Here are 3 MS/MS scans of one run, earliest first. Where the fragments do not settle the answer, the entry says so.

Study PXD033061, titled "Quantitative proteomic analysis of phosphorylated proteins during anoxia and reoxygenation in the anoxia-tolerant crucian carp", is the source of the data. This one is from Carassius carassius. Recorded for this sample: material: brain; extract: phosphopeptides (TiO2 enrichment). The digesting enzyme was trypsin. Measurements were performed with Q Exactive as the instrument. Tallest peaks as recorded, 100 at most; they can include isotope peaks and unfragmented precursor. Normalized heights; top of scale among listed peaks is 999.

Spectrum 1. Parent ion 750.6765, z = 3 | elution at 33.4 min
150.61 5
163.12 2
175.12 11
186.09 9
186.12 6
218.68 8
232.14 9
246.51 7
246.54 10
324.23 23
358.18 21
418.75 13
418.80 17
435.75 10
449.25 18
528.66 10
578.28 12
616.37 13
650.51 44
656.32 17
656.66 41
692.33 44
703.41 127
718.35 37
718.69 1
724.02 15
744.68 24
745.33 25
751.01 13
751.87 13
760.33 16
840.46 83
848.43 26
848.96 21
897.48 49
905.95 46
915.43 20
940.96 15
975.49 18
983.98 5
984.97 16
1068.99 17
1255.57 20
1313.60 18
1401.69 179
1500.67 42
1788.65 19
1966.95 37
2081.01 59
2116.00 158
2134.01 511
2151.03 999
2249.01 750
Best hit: ANSS[Phospho]DSERSPELGHSTQVLR
P(correct): 0.55
Other candidates: ANS[Phospho]SDSERSPELGHSTQVLR (0.35)
These differ only in where the modification sits.
Ions assigned under the best match:
y1+ 175.12
y5+ 616.37
y6+ 703.41
y7+ 840.46
y8+ 897.48
y8++ 449.25
y15++ 848.43
y16++ 905.95
b2+ 186.09
y18-H3PO4+ 1966.95
y18-H3PO4++ 983.98
y19-H3PO4+ 2081.01
b12-H3PO4+ 1255.57
parent-H2O+++ 744.68

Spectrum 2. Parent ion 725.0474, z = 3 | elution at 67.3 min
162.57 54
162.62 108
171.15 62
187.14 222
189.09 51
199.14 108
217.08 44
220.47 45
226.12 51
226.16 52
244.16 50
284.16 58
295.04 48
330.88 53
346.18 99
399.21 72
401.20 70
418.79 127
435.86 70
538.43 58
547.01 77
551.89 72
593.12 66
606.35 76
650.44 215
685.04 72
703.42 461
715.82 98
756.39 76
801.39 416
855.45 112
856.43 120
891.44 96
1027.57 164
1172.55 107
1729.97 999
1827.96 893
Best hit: VVM[Oxidation]PPRPPAQPSVPPPVS[Phospho]PK
P(correct): 0.90
Mods: oxidation on M3 and phosphorylation on S18
Intensity explained: 59%
Ions assigned:
y2+ 244.16
y7+ 801.39
y7++ 401.20
y17+ 1827.96
b2+ 199.14
b3+ 346.18
y2-H2O+ 226.16
y7-H3PO4+ 703.42
y17-H3PO4+ 1729.97
a2+ 171.15
QP internal 226.12
PSV internal 284.16

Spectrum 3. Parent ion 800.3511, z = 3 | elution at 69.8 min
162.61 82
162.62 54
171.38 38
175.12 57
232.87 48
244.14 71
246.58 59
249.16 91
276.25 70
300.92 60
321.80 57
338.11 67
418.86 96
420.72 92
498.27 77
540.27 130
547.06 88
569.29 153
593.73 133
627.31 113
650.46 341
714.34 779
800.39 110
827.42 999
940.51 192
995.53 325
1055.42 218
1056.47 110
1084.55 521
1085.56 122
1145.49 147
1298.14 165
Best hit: RSS[Phospho]AGSLDSNMEGSIISSPHMR
P(correct): 0.35
Other candidates: RSSAGS[Phospho]LDSNMEGSIISSPHMR (0.25); RS[Phospho]SAGSLDSNMEGSIISSPHMR (0.15); RSSAGSLDS[Phospho]NMEGSIISSPHMR (0.10)
These differ only in where the modification sits.
Ions assigned under the best match:
y1+ 175.12
y4+ 540.27
y5+ 627.31
y6+ 714.34
y7+ 827.42
y8+ 940.51
y10+ 1084.55
b2+ 244.14
b10+ 1055.42
b11++ 593.73